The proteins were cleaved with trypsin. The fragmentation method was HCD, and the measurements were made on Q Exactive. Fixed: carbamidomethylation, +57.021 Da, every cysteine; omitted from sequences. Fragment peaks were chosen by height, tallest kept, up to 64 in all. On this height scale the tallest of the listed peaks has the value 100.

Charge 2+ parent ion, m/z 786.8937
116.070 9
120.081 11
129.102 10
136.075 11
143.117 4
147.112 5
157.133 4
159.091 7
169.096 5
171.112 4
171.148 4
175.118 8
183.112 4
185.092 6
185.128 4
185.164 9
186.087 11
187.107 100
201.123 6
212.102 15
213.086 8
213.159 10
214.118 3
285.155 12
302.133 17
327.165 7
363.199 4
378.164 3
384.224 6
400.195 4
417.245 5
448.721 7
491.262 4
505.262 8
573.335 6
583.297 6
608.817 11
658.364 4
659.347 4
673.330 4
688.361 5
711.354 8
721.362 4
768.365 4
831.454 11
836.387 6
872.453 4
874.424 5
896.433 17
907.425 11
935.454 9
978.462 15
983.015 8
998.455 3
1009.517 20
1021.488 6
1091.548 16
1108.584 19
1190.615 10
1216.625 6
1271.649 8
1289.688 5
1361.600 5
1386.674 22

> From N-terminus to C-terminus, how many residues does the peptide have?
15 residues in total.

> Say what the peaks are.
y(2)+ +PA 187.107
y(3)+ +D 302.133
b(2)+ +AL 185.128
b(6)+ 583.297
b(7)+ +Q 711.354
b(9)+ +GQ 896.433
b(9)++ 448.721
b(10)+ +L 1009.517
b(10)++ 505.262
b(11)+ +V 1108.584
b(12)+ +Y 1271.649
b(13)+ +D 1386.674
y(2)-H2O+ 169.096
a(2)+ 157.133
int. LG-CO 143.117
int. LG 171.112
int. DP-CO 185.092
int. LV-CO 185.164
int. QG 186.087
int. DP 213.086
int. LV 213.159
int. VYD 378.164
immonium F 120.081
immonium Y 136.075

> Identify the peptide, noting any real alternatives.
- ALGGHFQGQLVYDPA [99%]

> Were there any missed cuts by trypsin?
No, none.

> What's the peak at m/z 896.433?
Assignment for m/z 896.433: b(9)+, i.e. the first 9 residues (ALGGHFQGQ), charge 1+.

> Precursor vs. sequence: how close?
Referenced to the computed m/z of 786.8939, the error is -0.3 ppm.